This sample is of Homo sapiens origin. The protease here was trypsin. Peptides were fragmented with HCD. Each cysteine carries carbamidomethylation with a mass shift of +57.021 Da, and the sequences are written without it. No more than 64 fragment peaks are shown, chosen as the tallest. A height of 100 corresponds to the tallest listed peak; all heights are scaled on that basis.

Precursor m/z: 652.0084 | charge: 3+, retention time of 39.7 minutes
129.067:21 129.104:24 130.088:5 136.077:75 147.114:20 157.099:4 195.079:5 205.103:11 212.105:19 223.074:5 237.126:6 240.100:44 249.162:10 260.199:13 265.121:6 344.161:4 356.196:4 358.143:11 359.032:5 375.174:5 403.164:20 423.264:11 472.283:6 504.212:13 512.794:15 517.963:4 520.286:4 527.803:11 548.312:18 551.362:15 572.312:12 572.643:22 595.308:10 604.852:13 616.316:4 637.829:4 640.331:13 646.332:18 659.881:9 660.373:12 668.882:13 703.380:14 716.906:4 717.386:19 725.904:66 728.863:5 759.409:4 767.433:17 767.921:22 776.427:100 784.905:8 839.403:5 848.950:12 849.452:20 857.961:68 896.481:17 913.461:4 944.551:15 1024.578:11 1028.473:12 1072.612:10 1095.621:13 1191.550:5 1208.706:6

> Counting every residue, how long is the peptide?
Length: 16 residues.

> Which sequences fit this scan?
1) (pyro)-QQYTNQLAKETDKYIK (prob. 99%)

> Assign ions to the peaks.
y13++ 776.427
immonium Y 136.077
y14++ 857.961
y12++ 725.904
b2 240.100
y1-H2O 129.104
y14+++ 13C 572.643
y13-NH3++ 767.921
y14-NH3++ 849.452
b3 403.164
y1 147.114
a2 212.105
y12-NH3++ 717.386
precursor-NH3+++ 646.332
y9++ 548.312
y7 896.481
y6 767.433
y8++ 512.794
y4 551.362
y9 1095.621
y10++ 604.852
y2 260.199
b4 504.212
y11++ 668.882
y14+++ 572.312
y14-H2O++ 848.950
y11-NH3++ 660.373
y3 423.264
y8 1024.578
y11-H2O++ 659.881
int(YT-CO) 237.126
y10 1208.706
int(YT) 265.121
b14-NH3++ 839.403
a3 375.174
b2-NH3 223.074
y1-NH3 130.088
y12-H2O++ 716.906
int(NQL) 356.196
int(TNQ) 344.161